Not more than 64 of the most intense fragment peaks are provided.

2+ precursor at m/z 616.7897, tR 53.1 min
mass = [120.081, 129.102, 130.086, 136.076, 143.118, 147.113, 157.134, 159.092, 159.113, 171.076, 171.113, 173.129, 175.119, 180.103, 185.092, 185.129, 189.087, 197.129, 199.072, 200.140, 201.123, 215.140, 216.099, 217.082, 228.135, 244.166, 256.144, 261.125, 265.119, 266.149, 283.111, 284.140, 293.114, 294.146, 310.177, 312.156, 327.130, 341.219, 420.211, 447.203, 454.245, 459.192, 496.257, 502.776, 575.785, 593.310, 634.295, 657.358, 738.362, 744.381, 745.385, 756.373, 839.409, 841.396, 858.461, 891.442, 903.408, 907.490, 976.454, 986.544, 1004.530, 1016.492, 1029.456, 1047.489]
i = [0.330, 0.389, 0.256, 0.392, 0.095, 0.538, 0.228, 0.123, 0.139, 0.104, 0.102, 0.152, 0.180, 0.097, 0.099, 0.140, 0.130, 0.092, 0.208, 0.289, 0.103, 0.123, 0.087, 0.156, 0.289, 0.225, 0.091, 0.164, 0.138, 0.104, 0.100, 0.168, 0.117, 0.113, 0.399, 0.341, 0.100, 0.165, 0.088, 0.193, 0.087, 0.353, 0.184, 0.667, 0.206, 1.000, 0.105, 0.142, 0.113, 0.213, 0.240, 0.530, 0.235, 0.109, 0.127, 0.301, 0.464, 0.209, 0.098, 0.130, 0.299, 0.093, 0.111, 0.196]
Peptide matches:
* ESIM(+15.99)YPWYK - 0.99
Mods: oxidation on M4 | Chemical formula: C59H81N11O16S | Mass error: +5.3 ppm | Explained intensity: 44% | Bond coverage: 7 of 8 | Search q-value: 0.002
Peaks accounted for:
593.31,y4
147.11,y1
756.37,y5
903.41,y6
310.18,y2
136.08,imm(Y)
129.10,y1-H2O
459.19,b4-H2O
312.16,b3-H2O
130.09,y1-NH3
839.41,y6-CH4SO
199.07,b2-H2O
447.20,int(YPW)
496.26,y3
217.08,b2
189.09,a2
159.09,imm(W)
1016.49,y7

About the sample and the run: The sample was digested using trypsin. Recorded on Orbitrap Fusion Lumos.